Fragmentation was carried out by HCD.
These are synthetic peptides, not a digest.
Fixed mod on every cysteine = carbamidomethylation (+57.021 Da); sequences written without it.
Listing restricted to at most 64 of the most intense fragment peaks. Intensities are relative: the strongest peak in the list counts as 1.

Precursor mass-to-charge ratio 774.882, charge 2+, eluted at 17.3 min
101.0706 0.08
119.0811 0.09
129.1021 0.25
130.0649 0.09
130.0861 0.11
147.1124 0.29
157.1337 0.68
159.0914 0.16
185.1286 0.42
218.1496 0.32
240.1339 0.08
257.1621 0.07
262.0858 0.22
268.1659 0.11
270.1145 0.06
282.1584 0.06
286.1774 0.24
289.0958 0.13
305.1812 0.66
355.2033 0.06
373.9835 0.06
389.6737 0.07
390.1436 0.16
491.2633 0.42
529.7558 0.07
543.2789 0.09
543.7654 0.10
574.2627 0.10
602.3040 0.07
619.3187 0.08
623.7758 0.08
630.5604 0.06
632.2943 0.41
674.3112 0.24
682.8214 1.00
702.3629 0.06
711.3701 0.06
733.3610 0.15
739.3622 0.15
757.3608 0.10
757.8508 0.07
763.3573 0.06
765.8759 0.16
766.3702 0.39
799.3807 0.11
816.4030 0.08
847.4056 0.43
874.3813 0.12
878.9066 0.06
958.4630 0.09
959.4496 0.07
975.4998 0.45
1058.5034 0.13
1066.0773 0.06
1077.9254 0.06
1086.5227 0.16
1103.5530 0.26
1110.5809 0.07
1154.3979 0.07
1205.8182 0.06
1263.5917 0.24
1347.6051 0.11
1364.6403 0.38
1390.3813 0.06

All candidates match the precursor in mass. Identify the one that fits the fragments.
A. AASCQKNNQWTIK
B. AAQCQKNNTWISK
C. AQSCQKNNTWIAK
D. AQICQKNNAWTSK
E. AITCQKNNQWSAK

Choice E (AITCQKNNQWSAK). Matched fragment ions of the b and y series: 4 for A, 2 for B, 3 for C, 2 for D and 21 for E.

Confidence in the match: 0.99
Fragment matches: 682.8214 -> y11 2+; 157.1337 -> a2; 305.1812 -> y3; 975.4998 -> y8; 847.4056 -> y7; 491.2633 -> y4; 185.1286 -> b2; 632.2943 -> y10 2+; 766.3702 -> precursor-NH3 2+; 1364.6403 -> y11; 218.1496 -> y2; 147.1124 -> y1; 1103.5530 -> y9; 129.1021 -> y1-H2O; 1263.5917 -> y10; 286.1774 -> b3; 674.3112 -> y11-NH3 2+; 262.0858 -> int(TC); 390.1436 -> int(TCQ); 159.0914 -> immonium W; 1086.5227 -> y9-NH3; 765.8759 -> precursor-H2O 2+; 739.3622 -> y12 2+; 733.3610 -> y6; 1058.5034 -> b9; 289.0958 -> int(CQ); 130.0861 -> y1-NH3; 1347.6051 -> y11-NH3; 268.1659 -> b3-H2O; 799.3807 -> b7-NH3; 574.2627 -> b5; 543.7654 -> y9-NH3 2+; 543.2789 -> y9-H2O 2+; 101.0706 -> immonium Q; 619.3187 -> y5; 816.4030 -> b7; 529.7558 -> b9 2+; 257.1621 -> int(QK); 702.3629 -> b6